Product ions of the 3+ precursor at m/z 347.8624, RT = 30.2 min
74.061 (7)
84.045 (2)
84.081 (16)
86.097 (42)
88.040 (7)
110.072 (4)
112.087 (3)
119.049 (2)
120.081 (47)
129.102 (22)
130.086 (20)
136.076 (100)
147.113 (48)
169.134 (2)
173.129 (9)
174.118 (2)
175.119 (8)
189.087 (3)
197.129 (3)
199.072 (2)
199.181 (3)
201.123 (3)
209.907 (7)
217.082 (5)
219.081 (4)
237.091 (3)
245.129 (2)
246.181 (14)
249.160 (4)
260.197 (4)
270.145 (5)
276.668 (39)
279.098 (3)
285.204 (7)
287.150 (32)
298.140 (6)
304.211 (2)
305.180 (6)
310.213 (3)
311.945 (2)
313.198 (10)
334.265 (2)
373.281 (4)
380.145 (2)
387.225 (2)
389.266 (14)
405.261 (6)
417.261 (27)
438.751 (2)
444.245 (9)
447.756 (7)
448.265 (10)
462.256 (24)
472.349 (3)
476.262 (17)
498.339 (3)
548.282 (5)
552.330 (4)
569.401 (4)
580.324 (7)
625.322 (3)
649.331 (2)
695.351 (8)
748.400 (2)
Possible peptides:
  FRLYDTVK: confident
Modifications: none | Theoretical neutral mass: 1040.5655 Da | Precursor mass error: -0.1 ppm | Explained intensity: 73% | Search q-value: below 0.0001 | From protein: Tol-Pal system protein TolB (tolB, Q0K7W5) | Residues: 145-152 | Order taken from the database: R2-L3
Assigned peaks: {"immonium Y": 136.076, "y1": 147.113, "immonium F": 120.081, "immonium L/I": 86.097, "b2-NH3": 287.150, "b3": 417.261, "y4": 462.256, "y1-H2O": 129.102, "y1-NH3": 130.086, "immonium K-NH3": 84.081, "y2": 246.181, "a3": 389.266, "internal TV-CO": 173.129, "y4-H2O": 444.245, "b5": 695.351, "y7²⁺": 447.756, "y1²⁺": 74.061, "b4": 580.324, "immonium D": 88.040, "internal DT": 217.082, "internal RLYD": 548.282, "a4": 552.330, "immonium R-NH3": 112.087, "internal YD": 279.098, "y5": 625.322, "internal TV": 201.123, "internal DT-CO": 189.087, "y3²⁺": 174.118, "internal DT-H2O": 199.072, "y7-H2O²⁺": 438.751, "internal YDT": 380.145}

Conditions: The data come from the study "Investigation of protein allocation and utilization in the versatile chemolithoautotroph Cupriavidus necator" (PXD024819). Species sampled: Cupriavidus necator H16. The protease here was trypsin. Spectra were recorded on Q Exactive HF using HCD fragmentation.